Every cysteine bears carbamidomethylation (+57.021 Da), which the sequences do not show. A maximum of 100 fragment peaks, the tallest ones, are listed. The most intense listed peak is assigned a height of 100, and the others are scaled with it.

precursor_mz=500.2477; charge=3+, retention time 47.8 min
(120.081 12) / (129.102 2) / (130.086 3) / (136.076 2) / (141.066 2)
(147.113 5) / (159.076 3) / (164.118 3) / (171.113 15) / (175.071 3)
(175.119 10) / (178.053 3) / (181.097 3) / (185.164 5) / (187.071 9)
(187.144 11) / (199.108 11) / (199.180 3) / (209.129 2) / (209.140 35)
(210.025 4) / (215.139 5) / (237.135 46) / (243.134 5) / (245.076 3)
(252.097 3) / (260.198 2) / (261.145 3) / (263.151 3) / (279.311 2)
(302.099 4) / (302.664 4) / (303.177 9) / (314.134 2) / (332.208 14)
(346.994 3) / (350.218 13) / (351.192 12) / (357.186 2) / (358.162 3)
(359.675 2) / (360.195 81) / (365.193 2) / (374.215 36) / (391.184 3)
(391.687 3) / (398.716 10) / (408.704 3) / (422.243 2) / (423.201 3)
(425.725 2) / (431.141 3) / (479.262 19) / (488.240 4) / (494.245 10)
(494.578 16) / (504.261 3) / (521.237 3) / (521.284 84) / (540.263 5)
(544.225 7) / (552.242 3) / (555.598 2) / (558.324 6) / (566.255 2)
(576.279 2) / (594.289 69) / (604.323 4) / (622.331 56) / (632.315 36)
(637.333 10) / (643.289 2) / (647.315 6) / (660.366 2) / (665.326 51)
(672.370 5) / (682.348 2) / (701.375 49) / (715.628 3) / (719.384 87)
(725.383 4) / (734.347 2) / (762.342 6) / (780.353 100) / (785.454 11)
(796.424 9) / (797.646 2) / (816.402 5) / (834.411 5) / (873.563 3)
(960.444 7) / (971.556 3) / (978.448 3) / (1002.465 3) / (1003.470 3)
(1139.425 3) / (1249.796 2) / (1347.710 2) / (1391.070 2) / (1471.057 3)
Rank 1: HVLEDADPTFAQR
Probability correct: 99%
Molecular formula: C65H99N19O22 | Monoisotopic mass: 1497.7212 Da | Precursor mass error: +0.0 ppm | Backbone bonds with an ion: 11 of 12 | Measured neutral mass: 1497.721 Da
Fragment ions: 780.353 is b_7; 719.384 is y_6; 521.284 is y_4; 360.195 is y_6++; 594.289 is b_5; 622.331 is y_5; 665.326 is b_6; 701.375 is y_6-H2O; 237.135 is b_2; 374.215 is y_3; 209.140 is a_2; 479.262 is b_4; 494.578 is prec-H2O+++ M+1; 171.113 is internal PT-CO; 332.208 is b_3-H2O; 350.218 is b_3; 120.081 is imm F; 351.192 is y_6-H2O++; 199.108 is internal PT; 494.245 is prec-H2O+++; 175.119 is y_1; 637.333 is a_6; 303.177 is y_2; 187.071 is internal DA; 960.444 is b_9-H2O; 762.342 is b_7-H2O; 647.315 is b_6-H2O; 834.411 is y_7; 215.139 is internal LE-CO; 816.402 is y_7-H2O; 243.134 is internal LE; 302.664 is y_5-H2O++; 604.323 is y_5-H2O; 302.099 is internal DAD; 261.145 is y_4++; 431.141 is internal EDAD; 159.076 is internal DA-CO; 358.162 is internal LED; 408.704 is y_7-H2O++; 1003.470 is y_9-H2O M+1; 978.448 is b_9; 245.076 is internal ED; 504.261 is y_4-NH3; 181.097 is internal PT-H2O; 1002.465 is y_9-H2O; 576.279 is b_5-H2O; 357.186 is y_3-NH3; 566.255 is y_10-H2O++; 314.134 is internal DPT

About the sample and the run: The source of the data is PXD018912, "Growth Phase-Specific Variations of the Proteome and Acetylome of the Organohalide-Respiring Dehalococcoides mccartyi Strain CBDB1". Derived from Dehalococcoides mccartyi CBDB1. The study examines how the proteome and the lysine acetylome of the organohalide-respiring bacterium Dehalococcoides mccartyi strain CBDB1 change across growth phases when it grows on 1,2,3-trichlorobenzene. Triplicate cultures were harvested in exponential and stationary phase. A second experiment also covered the inoculum and a control culture without electron acceptor, alongside transcript quantification of reductive dehalogenase genes. Experimental condition: strain: CBDB1; material: cells; medium: carbonate-buffered synthetic medium with acetate, hydrogen and 1,2,3-trichlorobenzene. Digested with trypsin.